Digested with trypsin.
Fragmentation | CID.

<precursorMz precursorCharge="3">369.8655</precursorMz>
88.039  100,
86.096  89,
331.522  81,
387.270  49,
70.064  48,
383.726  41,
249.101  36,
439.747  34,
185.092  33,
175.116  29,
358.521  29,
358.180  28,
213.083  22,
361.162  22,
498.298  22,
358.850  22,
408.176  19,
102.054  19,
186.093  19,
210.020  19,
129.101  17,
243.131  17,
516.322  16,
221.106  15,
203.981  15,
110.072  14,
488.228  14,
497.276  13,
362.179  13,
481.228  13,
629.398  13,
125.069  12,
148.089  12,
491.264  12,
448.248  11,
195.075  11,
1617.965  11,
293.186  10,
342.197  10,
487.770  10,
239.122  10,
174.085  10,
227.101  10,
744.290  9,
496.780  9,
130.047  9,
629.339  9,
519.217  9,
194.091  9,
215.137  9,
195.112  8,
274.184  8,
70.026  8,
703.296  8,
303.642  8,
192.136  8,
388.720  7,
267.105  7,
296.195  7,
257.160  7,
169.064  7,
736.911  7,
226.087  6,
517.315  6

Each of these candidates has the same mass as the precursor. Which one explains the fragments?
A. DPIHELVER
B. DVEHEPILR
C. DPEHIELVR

It's C: DPEHIELVR. The b and y ions that match come to 5 for A, 2 for B and 10 for C.

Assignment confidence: 0.99
Peak annotations:
- 88.039: a1
- 86.096: Imm-L/I
- 331.522: y8+++
- 387.270: y3
- 70.064: Imm-P
- 383.726: y6++
- 439.747: y7-NH3++
- 185.092: a2
- 175.116: y1
- 213.083: b2
- 361.162: b6++
- 498.298: y4-H2O
- 102.054: Imm-E
- 243.131: internal IE
- 516.322: y4
- 110.072: Imm-H
- 629.398: y5
- 448.248: y7++
- 195.075: b2-H2O
- 342.197: internal ELV
- 487.770: y8-H2O++
- 227.101: internal PE
- 496.780: y8++
- 215.137: internal IE-CO
- 274.184: y2
- 703.296: b6-H2O
- 267.105: internal EH
- 257.160: y2-NH3